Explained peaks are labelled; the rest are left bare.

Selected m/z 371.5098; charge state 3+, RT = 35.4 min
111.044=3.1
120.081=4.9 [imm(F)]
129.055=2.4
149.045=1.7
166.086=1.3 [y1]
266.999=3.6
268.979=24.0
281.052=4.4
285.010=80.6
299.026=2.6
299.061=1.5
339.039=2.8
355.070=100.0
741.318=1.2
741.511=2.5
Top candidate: NHHLQETSF (toss-up, 60%)
Precursor neutral mass: 1111.508 Da

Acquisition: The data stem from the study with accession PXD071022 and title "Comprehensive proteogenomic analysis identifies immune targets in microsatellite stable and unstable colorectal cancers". Species sampled: Homo sapiens. Undigested sample; no protease applied. For these measurements the instrument was Orbitrap Ascend.